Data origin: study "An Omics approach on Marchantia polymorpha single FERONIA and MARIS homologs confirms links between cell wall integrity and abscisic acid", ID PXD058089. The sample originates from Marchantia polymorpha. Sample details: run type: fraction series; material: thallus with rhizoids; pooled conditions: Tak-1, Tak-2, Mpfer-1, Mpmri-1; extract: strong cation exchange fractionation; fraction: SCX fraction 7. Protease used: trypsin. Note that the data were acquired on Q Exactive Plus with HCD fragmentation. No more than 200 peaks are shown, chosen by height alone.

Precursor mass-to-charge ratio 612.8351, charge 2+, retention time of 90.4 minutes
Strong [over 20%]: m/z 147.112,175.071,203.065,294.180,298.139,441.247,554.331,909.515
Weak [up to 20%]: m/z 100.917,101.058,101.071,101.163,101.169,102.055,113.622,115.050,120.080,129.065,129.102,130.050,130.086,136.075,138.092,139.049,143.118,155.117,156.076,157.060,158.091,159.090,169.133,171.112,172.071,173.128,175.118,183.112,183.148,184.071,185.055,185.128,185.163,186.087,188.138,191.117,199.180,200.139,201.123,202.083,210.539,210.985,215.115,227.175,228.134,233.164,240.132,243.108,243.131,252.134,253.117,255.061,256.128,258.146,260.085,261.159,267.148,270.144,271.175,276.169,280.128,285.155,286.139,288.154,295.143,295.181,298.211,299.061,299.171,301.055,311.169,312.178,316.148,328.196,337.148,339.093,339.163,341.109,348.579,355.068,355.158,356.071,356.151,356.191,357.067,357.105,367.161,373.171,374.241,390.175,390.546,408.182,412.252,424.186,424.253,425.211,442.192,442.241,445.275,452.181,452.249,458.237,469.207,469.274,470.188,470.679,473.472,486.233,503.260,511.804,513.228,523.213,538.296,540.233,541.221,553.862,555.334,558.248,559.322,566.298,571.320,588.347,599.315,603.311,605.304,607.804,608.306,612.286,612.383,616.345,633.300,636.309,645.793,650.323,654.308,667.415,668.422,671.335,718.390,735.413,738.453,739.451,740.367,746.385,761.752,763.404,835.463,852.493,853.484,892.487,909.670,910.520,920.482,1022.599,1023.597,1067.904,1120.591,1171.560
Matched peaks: 147.112 [y1], 294.180 [y2], 441.247 [y3], 554.331 [y4], 667.415 [y5], 738.453 [y6], 852.493 [y7], 909.515 [y8], 1022.599 [y9], 511.804 [y9++], 203.065 [b2], 316.148 [b3], 373.171 [b4], 558.248 [b6], 671.335 [b7], 129.102 [y1-H2O], 130.086 [y1-NH3], 276.169 [y2-H2O], 835.463 [y7-NH3], 892.487 [y8-NH3], 185.055 [b2-H2O], 298.139 [b3-H2O], 355.158 [b4-H2O], 470.188 [b5-NH3], 540.233 [b6-H2O], 541.221 [b6-NH3], 654.308 [b7-NH3], 175.071 [a2], 288.154 [a3], 143.118 [IG-CO internal], 158.091 [NA-CO internal], 171.112 [IG internal], 172.071 [GN internal], 173.128 [SI-CO internal], 183.112 [SI-H2O internal], 185.128 [AL internal], 186.087 [NA internal], 199.180 [LI-CO internal], 201.123 [SI internal], 227.175 [LI internal], 233.164 [IF-CO internal], 240.132 [SIG-H2O internal], 243.108 [GNA internal], 258.146 [SIG internal], 261.159 [IF internal], 267.148 [FF-CO internal], 285.155 [IGN internal], 295.143 [FF internal], 298.211 [ALI internal], 299.171 [NAL internal], 356.191 [IGNA internal], 374.241 [LIF internal], 412.252 [NALI internal], 120.080 [imm(F)], 295.181 [y2 isotope], 555.334 [y4 isotope], 668.422 [y5 isotope], 739.451 [y6 isotope], 910.520 [y8 isotope], 1023.597 [y9 isotope]
Interpretation: DSIGNALIFFK
Estimated confidence: 99%
Alternative assignments: none close
Modified residues: none
Theoretical neutral mass: 1223.6550 Da
Error: +0.5 ppm